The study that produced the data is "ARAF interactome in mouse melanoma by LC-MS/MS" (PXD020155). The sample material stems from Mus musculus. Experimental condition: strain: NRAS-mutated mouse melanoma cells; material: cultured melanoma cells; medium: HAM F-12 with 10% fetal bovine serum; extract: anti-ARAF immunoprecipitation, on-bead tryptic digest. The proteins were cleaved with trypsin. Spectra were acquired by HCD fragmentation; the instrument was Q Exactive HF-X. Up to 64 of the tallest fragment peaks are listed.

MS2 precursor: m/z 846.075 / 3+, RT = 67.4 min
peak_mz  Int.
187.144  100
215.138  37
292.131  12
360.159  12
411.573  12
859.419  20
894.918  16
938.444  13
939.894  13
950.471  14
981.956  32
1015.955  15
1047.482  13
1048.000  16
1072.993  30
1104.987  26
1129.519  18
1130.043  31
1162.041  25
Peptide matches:
1. TIIDMSSANGVDYVIMGM(ox)PHRGR - 45%
2. TIIDMSSANGVDYVIM(ox)GMPHRGR - 45%
The fragments leave the site open.
Protein: 2-oxoglutarate dehydrogenase complex component E1 (Ogdh, Q60597)
Protein positions: 292-314
Species: Mus musculus
Fragment ions for the first candidate: 187.144 [a2]; 215.138 [b2]; 360.159 [internal-IDM]; 859.419 [y15++]; 894.918 [y16++]; 938.444 [y17++]; 981.956 [y18++]; 1047.482 [y19++]; 1072.993 [y20-CH4SO++]; 1104.987 [y20++]